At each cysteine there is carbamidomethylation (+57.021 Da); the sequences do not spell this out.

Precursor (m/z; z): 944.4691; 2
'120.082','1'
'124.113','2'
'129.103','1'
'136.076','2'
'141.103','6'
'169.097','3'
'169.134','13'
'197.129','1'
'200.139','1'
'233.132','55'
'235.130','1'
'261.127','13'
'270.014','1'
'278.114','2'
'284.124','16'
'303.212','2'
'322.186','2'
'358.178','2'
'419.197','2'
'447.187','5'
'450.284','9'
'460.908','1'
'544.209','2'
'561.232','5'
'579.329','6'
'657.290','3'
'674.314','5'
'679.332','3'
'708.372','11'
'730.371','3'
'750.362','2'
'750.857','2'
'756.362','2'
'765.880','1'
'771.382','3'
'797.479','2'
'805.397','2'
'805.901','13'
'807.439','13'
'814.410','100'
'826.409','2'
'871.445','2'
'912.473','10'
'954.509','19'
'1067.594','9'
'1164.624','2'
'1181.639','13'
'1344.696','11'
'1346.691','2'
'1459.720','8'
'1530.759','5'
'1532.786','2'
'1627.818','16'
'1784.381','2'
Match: M(+15.99)LPADYNLFVEEFRK (confidence 0.99)
Precursor error: -0.0 ppm; Matched intensity: 88%; Bonds covered: 12 of 14; Protein: Polyglutamylase complex subunit TTLL1 (TTLL1, O95922); Precursor neutral mass: 1886.924 Da
What each peak is: y13^2+ (814.410), a2 (233.132), y7 (954.509), y13 (1627.818), int(PAD) (284.124), y6 (807.439), b2 (261.127), y13-NH3^2+ (805.901), y9 (1181.639), y5 (708.372), y10 (1344.696), p-CH4SO^2+ (912.473), y8 (1067.594), y3 (450.284), y11 (1459.720), y4 (579.329), int(PA-CO) (141.103), int(PADYN) (561.232), int(PADYNL) (674.314), int(PADY) (447.187), y12 (1530.759), y11^2+ (730.371), int(PA) (169.097), b3 (358.178), y9-NH3 (1164.624), y13-H2O^2+ (805.397), Imm-Y (136.076), y2 (303.212), int(YN) (278.114), y12^2+ (765.880), y1-H2O (129.103), Imm-F (120.082), b2-CH4SO (197.129)

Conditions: The biological source of the sample is Homo sapiens. Precursors were fragmented using HCD.